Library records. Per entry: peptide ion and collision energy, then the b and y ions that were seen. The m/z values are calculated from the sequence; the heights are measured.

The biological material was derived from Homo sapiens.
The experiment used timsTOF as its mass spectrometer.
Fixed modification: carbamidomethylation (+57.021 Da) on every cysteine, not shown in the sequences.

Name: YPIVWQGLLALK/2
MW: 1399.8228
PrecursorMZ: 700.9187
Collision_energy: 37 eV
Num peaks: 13
260.197 532 y2
261.123 475 b2
374.207 811 b3
444.318 106 y4
473.276 999 b4
614.424 639 y6
659.355 393 b5
742.482 688 y7
787.414 401 b6
844.435 549 b7
928.561 761 y8
1027.630 549 y9
1140.714 508 y10

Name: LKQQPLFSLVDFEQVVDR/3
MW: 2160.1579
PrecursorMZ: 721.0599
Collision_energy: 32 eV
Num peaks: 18
290.146 386 y2
389.214 318 y3
471.774 908 b8++
488.283 795 y4
498.303 693 b4
577.850 908 b10++
616.341 522 y5
635.364 999 b11++
745.384 636 y6
855.509 772 b7
892.452 534 y7
936.517 590 b16++
942.541 556 b8
1007.479 772 y8
1055.625 284 b9
1106.548 772 y9
1219.632 102 y10
1306.664 931 y11

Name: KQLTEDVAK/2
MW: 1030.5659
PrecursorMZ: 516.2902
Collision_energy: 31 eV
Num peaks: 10
317.218 401 y3
370.245 115 b3
432.245 521 y4
561.288 241 y5
662.336 664 y6
715.362 472 b6
775.420 999 y7
814.430 313 b7
885.468 203 b8
903.478 307 y8

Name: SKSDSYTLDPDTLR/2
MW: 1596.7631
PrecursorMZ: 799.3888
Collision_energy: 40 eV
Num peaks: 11
389.251 329 y3
418.193 695 b4
505.225 914 b5
601.330 548 y5
716.357 950 y6
769.336 536 b7
930.489 877 y8
997.447 500 b9
1093.552 999 y9
1180.584 926 y10
1382.643 524 y12

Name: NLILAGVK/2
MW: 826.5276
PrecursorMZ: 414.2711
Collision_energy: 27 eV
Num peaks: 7
303.203 342 y3
341.218 226 b3
374.240 400 y4
454.302 129 b4
487.324 999 y5
600.408 599 y6
713.492 222 y7